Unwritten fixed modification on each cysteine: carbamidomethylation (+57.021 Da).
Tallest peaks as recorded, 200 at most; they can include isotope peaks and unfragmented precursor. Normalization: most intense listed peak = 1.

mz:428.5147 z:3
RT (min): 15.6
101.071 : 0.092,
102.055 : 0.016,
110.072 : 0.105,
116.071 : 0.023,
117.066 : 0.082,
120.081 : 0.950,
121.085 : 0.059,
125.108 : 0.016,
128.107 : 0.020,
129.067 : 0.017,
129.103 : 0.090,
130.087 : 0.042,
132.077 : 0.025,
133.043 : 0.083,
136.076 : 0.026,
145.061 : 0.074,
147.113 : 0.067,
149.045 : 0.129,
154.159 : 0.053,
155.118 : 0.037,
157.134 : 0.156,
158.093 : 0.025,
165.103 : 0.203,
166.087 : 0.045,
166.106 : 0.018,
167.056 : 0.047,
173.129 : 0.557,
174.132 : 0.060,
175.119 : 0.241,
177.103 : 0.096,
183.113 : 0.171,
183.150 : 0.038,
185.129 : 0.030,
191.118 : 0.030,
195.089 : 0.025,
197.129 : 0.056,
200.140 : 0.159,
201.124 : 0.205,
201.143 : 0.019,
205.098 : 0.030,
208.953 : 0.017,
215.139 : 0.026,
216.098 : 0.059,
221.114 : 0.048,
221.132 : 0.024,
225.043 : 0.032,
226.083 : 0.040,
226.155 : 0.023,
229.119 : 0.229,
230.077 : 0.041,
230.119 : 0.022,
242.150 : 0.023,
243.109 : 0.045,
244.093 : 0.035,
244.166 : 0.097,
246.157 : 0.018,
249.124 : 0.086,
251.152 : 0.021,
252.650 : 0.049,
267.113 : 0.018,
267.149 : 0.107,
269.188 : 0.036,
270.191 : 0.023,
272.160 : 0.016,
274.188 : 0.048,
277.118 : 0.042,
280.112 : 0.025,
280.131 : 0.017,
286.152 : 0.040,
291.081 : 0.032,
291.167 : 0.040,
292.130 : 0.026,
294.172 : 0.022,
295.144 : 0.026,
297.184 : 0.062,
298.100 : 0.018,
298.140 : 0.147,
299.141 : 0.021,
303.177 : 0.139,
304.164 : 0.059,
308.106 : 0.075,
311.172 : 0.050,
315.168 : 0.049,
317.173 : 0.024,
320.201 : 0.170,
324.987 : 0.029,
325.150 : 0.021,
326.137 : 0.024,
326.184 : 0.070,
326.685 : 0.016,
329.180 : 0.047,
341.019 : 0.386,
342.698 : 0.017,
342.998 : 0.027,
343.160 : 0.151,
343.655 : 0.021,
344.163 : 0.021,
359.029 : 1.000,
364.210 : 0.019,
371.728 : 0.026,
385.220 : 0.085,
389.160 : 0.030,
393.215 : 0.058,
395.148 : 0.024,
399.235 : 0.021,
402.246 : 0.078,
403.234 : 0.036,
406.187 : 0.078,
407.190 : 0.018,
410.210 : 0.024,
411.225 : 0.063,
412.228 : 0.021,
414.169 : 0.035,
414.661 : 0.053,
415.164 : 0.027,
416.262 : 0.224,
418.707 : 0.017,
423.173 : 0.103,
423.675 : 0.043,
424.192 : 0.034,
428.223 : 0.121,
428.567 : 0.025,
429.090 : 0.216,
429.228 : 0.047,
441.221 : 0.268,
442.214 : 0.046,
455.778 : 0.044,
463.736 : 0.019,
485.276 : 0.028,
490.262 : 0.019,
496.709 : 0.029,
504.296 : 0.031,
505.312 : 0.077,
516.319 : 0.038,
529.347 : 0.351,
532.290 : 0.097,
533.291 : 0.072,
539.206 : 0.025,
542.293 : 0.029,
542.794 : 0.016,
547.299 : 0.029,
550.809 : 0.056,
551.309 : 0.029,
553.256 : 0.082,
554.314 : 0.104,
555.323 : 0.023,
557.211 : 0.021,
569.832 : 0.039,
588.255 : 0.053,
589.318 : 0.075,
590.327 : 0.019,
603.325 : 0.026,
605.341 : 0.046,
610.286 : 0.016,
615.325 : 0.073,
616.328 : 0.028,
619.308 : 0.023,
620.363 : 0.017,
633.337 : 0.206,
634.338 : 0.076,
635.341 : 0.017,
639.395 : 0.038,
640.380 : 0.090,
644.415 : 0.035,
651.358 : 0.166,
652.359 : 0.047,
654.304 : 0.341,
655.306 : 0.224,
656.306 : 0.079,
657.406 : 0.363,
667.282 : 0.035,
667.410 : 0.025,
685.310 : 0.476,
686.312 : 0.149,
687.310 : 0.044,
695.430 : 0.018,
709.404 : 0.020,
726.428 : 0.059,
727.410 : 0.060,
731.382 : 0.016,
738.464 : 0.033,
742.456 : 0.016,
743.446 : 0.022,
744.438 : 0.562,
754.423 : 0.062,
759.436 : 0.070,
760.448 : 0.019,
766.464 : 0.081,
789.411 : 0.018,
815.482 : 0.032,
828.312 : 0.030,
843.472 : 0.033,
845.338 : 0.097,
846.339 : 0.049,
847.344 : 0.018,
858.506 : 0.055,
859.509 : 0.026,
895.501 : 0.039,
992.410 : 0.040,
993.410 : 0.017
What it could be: {"SGFFCPCHGSK": "near certain"}
Molecular formula: C55H78N16O16S2; Precursor error: -0.0 ppm; Intensity explained: 19%; Backbone bonds with an ion: 7 of 10; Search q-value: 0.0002; Taxon: Vibrio cholerae; Observed mass: 1282.522 Da
Annotation:
- 147.113: y1 +K
- 291.167: y3 +GS
- 588.255: y5 +CH
- 685.310: y6 +P
- 343.160: y6(2+)
- 845.338: y7 +C
- 423.173: y7(2+)
- 992.410: y8 +F
- 496.709: y8(2+)
- 145.061: b2 +SG
- 292.130: b3 +F
- 129.103: y1-H2O
- 130.087: y1-NH3
- 828.312: y7-NH3
- 414.169: y7-H2O(2+)
- 414.661: y7-NH3(2+)
- 117.066: a2
- 110.072: imm H
- 120.081: imm F
- 133.043: imm C(cam)
- 121.085: imm F+i
- 415.164: y7-NH3(2+)+i
- 423.675: y7(2+)+i
- 686.312: y6+i
- 687.310: y6+2i
- 846.339: y7+i
- 847.344: y7+2i
- 993.410: y8+i
Further peaks fit a co-eluting peptide: LRDFTPLHER [z=3] - y1 175.119, b2 270.191, y2 304.164, b3 385.220, y3 441.221, b4 532.290, b5 633.337, y5 651.358, b7 843.472

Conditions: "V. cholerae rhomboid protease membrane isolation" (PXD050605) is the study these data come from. Sample from Vibrio cholerae O1 biovar El Tor str. N16961. The proteins were cleaved with trypsin. Measurements were performed with Orbitrap Fusion Lumos as the instrument.